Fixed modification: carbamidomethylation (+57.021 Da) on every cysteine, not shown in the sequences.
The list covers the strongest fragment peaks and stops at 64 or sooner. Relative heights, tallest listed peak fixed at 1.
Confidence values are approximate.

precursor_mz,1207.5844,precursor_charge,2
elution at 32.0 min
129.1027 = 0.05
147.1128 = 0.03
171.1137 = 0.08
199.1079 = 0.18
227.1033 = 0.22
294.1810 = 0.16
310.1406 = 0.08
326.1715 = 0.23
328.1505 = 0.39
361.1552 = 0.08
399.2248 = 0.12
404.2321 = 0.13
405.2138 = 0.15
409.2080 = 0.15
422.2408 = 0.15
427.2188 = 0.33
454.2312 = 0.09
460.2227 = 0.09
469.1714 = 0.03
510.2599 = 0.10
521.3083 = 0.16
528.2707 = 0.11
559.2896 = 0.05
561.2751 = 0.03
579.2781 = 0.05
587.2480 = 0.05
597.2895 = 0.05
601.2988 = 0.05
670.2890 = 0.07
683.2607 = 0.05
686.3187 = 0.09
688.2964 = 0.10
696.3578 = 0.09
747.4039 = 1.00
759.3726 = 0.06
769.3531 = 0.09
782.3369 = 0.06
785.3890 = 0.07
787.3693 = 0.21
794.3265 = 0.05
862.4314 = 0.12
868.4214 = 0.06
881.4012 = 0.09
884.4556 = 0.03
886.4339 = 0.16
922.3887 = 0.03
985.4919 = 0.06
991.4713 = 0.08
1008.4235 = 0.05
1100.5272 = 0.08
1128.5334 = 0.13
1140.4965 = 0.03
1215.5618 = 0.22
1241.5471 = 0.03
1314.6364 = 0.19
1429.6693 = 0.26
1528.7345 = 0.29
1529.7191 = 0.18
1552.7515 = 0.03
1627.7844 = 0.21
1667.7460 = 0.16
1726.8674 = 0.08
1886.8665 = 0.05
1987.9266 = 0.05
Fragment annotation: y1-H2O at 129.1027 | y1 at 147.1128 | a2 at 171.1137 | b2 at 199.1079 | internal PE at 227.1033 | y2 at 294.1810 | b3-H2O at 310.1406 | internal PEV at 326.1715 | b3 at 328.1505 | internal VTC at 361.1552 | a4 at 399.2248 | y3-H2O at 404.2321 | y3-NH3 at 405.2138 | b4-H2O at 409.2080 | y3 at 422.2408 | b4 at 427.2188 | internal PEVQ at 454.2312 | internal VTCV at 460.2227 | internal SHED at 469.1714 | b5-H2O at 510.2599 | y4 at 521.3083 | b5 at 528.2707 | internal PEVTC at 587.2480 | internal PEVQF at 601.2988 | b6-H2O at 670.2890 | internal PEVTCV at 686.3187 | b6 at 688.2964 | y6 at 747.4039 | a7 at 759.3726 | b7-H2O at 769.3531 | b7 at 787.3693 | y7 at 862.4314 | b8-H2O at 868.4214 | b8 at 886.4339 | b9 at 985.4919 | y8 at 991.4713 | b10 at 1100.5272 | y9 at 1128.5334 | y10 at 1215.5618 | y11 at 1314.6364 | y12 at 1429.6693 | y13 at 1528.7345 | b14 at 1552.7515 | y14 at 1627.7844 | b15 at 1667.7460 | y15 at 1726.8674 | y17 at 1987.9266
Putative IDs: {"TPEVTCVVVDVSHEDPEVQFK": "99%"}
Theoretical neutral mass: 2413.1471 Da
Error: +2.9 ppm
Explained intensity: 87%
Protein match: Immunoglobulin heavy constant gamma 3 (IGHG3, P01860)
Residues: 186-206
Species: Homo sapiens
Observed mass: 2413.154 Da

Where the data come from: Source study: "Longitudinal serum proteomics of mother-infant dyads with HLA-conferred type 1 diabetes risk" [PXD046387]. This sample is of Homo sapiens origin. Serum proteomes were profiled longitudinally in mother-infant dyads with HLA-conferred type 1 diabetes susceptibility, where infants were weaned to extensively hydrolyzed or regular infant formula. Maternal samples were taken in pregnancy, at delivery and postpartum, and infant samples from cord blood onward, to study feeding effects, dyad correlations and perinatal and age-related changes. Serum diluted in 8 M urea, reduced (DTT), alkylated (IAA), trypsin digested, SepPak desalted; 500 ng on EASY-nLC 1200 with 40 cm C18 column, Q Exactive HF, data-dependent top-15 HCD. Protein digestion was performed with trypsin. Which instrument and fragmentation? Q Exactive HF and HCD.